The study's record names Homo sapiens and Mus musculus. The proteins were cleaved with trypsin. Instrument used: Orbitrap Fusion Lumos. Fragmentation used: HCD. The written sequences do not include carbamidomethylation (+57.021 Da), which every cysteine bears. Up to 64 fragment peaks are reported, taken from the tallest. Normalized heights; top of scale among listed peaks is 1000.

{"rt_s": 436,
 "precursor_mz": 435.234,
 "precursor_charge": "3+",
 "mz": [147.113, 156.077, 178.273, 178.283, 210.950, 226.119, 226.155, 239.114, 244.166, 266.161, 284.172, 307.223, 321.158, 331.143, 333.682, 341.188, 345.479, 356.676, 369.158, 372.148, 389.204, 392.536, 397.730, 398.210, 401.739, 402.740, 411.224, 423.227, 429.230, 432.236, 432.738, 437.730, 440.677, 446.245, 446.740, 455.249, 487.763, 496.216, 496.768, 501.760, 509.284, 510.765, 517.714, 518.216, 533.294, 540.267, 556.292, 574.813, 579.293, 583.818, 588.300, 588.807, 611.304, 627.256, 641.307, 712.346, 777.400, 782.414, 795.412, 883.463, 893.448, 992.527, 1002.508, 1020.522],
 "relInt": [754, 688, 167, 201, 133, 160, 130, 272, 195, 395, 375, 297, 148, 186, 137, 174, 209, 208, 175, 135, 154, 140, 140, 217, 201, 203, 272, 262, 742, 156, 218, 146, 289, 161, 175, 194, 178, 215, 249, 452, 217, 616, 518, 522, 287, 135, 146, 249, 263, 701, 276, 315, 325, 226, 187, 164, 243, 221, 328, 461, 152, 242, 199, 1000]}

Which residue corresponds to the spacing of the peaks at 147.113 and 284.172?
A residue mass of 137.059, that of histidine (H), matches the observed gap of 137.059.

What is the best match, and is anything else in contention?
HTARELSPQHK - 0.99

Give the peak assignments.
147.11 y1; 226.12 int PQ; 239.11 b2; 266.16 y2-H2O; 284.17 y2; 389.20 b7-H2O^2+; 398.21 b7^2+; 429.23 parent-H2O^3+; 437.73 b8-H2O^2+; 446.74 b8^2+; 501.76 b9-H2O^2+; 509.28 y4; 510.77 b9^2+; 533.29 y9^2+; 574.81 y10-H2O^2+; 579.29 b10^2+; 583.82 y10^2+; 777.40 b7-H2O; 795.41 b7; 992.53 a9; 1002.51 b9-H2O; 1020.52 b9

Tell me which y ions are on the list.
y1, y2, y4, y9 and y10.

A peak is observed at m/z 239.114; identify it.
m/z 239.114 represents b2, namely the first 2 residues (HT), charge 1+.

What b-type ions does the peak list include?
b2, b7, b8, b9 and b10.